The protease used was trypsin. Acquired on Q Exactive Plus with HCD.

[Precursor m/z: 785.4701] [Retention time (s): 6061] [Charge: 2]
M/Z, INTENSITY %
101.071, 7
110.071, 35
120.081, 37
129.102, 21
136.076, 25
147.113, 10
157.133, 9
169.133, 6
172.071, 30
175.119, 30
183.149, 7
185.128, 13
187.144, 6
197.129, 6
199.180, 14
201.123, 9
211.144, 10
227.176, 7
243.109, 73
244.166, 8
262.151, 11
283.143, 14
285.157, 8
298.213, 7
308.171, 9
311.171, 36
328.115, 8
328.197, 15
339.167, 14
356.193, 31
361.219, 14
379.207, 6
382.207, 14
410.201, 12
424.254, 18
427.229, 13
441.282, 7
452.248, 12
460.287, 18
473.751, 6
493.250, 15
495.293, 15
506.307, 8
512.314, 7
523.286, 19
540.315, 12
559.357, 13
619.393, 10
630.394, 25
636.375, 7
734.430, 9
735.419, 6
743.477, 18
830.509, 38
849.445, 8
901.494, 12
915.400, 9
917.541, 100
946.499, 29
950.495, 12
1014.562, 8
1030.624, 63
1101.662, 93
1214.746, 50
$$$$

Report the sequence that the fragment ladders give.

In neutral form, the 2+ precursor at m/z 785.4701 has a mass of 1568.926 Da.

y-ion series, C-terminus onward, starting at 19.018 (water plus a proton):
y1 175.119: +156.101 = R
y2 262.151: +87.032 = S
y3 361.219: +99.068 = V
y4 460.287: +99.068 = V
y5 559.357: +99.070 = V
y6 630.394: +71.037 = A
y7 743.477: +113.083 = L/I
y8 830.509: +87.032 = S
y9 917.541: +87.032 = S
y10 1030.624: +113.083 = L/I
y11 1101.662: +71.038 = A
y12 1214.746: +113.084 = L/I
Beyond the last y ion, up to the whole peptide (MH+): 355.19 = residues left unassigned

b ladder, starting at 1.007 for a proton, read from the N-terminus:
b2 172.071: +171.064 = possibly G + N (order not shown)
b3 243.109: +71.038 = A
b4 356.193: +113.084 = L/I
b6 540.315: +184.122 = possibly A + L/I (order not shown)

Together the steps give (171.064 Da)ALLALSSLAVVVSR, with each open stretch written as its mass. Leu and Ile weigh the same, so both are written L.

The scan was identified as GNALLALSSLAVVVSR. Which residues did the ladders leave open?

171.064 = GN (calculated 171.064)
The peptide's calculated mass is 1568.925 Da.

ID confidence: 0.98
Annotation:
ion	m/z
int. AL-CO	157.133
b2	172.071
y1	175.119
int. AL	185.128
int. LL-CO	199.180
int. LS	201.123
int. LL	227.176
b3	243.109
y2	262.151
int. ALL	298.213
a4	328.197
b4-NH3	339.167
b4	356.193
y3	361.219
b5-NH3	452.248
y4	460.287
b6-NH3	523.286
b6	540.315
y5	559.357
y6	630.394
b7-NH3	636.375
y7	743.477
y8	830.509
y9	917.541
y10	1030.624
y11	1101.662
y12	1214.746